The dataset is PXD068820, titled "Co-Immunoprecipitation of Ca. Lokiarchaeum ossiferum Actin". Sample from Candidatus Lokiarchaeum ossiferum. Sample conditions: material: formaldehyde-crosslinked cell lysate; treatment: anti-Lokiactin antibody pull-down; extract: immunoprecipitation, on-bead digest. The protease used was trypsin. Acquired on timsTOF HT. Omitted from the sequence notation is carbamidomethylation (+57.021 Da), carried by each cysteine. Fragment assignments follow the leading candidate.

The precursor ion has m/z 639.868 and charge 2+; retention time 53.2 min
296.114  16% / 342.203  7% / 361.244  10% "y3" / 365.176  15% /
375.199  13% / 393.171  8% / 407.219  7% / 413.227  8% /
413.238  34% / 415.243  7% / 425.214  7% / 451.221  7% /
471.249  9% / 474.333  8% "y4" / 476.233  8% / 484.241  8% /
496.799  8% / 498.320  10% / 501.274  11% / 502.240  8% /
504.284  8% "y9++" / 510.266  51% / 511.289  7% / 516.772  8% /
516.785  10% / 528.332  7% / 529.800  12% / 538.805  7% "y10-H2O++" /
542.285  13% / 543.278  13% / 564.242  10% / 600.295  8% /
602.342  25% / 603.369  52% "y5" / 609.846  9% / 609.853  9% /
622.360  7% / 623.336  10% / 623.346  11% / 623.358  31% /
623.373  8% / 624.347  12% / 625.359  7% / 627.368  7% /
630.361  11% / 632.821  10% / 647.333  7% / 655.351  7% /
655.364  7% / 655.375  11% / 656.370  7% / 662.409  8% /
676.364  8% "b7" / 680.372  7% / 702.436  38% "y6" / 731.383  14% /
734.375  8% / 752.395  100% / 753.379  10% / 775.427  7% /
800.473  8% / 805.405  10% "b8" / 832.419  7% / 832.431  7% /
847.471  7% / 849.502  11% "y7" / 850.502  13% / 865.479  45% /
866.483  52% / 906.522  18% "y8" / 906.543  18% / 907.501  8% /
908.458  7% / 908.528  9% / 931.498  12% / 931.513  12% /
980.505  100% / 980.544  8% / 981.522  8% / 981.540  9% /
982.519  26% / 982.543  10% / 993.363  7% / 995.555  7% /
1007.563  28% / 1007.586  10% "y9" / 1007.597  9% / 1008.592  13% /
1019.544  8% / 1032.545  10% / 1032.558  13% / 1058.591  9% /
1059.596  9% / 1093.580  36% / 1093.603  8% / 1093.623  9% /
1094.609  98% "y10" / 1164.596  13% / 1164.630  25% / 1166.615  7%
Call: AISTGFVEILTK
Estimated probability: 99%
Modified residues: none
Calculated mass: 1277.7231 Da
Matched intensity: 18%
Precursor neutral mass: 1277.721 Da
Order not shown by the fragments: A1-I2, L10-K12
Likely co-fragmented peptide: LALDLEIATYR, charge 2, m/z 639.36; its peaks: b4 413.238, y4 510.266, y5 623.346, b6 655.364, y6 752.395, y7 865.479, y8 980.505, y9 1093.580